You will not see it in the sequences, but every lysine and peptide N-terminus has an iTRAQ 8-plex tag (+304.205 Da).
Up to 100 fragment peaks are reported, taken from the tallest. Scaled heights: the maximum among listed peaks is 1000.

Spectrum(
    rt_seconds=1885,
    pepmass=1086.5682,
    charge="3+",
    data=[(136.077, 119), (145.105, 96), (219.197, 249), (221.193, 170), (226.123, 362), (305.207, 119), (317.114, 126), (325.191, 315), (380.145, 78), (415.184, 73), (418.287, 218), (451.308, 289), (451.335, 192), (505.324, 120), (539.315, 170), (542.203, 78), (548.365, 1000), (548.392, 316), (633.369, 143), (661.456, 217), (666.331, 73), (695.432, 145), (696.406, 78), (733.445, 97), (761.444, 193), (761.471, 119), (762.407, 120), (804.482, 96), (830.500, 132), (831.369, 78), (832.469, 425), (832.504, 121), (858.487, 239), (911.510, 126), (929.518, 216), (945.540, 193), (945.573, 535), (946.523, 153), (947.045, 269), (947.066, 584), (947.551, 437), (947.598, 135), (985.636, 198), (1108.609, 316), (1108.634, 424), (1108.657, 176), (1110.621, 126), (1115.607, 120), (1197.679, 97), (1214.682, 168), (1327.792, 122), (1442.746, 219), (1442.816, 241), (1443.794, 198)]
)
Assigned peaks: 548.365 -> y2+ +PK; 661.456 -> y3+ +I; 985.636 -> y6+ +PQV; 1214.682 -> y9+ +GGD; 505.324 -> b2+ +IS; 761.444 -> b4+ +QQ; 832.469 -> b5+ +A; 945.573 -> b6+ +L; 1108.634 -> b7+ +Y; 1197.679 -> y9-NH3+; 733.445 -> a4+; 804.482 -> a5+; 415.184 -> internal-PDTT; 136.077 -> imm(Y)
Proposed peptide: ISQQALYPDTTYGVDSGGDPQVIPK (0.90)
Theoretical neutral mass: 3256.7077 Da; Precursor error: -7.6 ppm; Explained intensity: 33%; Bond coverage: 9 of 24; Species: Arachis hypogaea; Neutral mass: 3256.683 Da; Residues the ladder does not order: I1-S2, P8-S16, G17-D19, P20-V22, P24-K25

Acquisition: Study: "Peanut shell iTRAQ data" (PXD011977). Material from Arachis hypogaea was analysed. Recorded for this sample: run type: fraction series; material: shell; extract: high-pH reversed-phase peptide fraction; itraq channels: mixed treatment conditions. The enzyme used for digestion was trypsin. Spectra from TripleTOF 5600.